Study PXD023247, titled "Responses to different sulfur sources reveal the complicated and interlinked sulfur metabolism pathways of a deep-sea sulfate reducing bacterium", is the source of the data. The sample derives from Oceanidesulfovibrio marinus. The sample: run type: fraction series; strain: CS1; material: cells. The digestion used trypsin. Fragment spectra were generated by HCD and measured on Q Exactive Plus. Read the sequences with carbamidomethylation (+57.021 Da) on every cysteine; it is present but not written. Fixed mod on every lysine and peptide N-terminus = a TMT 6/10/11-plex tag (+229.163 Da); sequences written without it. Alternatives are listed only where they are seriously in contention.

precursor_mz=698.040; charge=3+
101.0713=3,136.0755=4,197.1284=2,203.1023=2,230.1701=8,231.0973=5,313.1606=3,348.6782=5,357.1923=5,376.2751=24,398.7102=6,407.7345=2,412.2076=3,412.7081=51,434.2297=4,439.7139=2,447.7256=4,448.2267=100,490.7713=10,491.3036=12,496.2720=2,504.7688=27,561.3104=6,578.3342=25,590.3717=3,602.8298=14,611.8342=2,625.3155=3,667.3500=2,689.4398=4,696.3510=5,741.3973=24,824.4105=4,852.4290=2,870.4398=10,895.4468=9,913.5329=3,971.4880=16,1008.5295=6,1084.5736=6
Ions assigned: b6(2+) = 448.2267 | b5(2+) = 412.7081 | b7(2+) = 504.7688 | y3 = 578.3342 | y1 = 376.2751 | y4 = 741.3973 | y6 = 971.4880 | b9-H2O(2+) = 602.8298 | y2 = 491.3036 | y5 = 870.4398 | b6 = 895.4468 | whole tag = 230.1701 | b7 = 1008.5295 | y7 = 1084.5736 | b8(2+) = 561.3104 | b4 = 696.3510 | internal TE = 231.0973 | b4(2+) = 348.6782 | b5 = 824.4105 | imm. Y = 136.0755 | b3(2+) = 313.1606 | b3 = 625.3155 | imm. Q = 101.0713 | b6-NH3(2+) = 439.7139 | b10-H2O(2+) = 667.3500 | b2 = 496.2720 | y5-H2O = 852.4290 | b9(2+) = 611.8342 | internal TE-CO = 203.1023
Best hit: EHEAQALLTEYSDK - 0.99
Calculated mass: 2091.0890 Da; Share of listed intensity explained: 90%; Protein match: Dipeptidase (E8L03_11775, A0ABX6NG20); Residues: 520-533; Organism: Oceanidesulfovibrio marinus; Order not fixed by the main ion series: E1-H2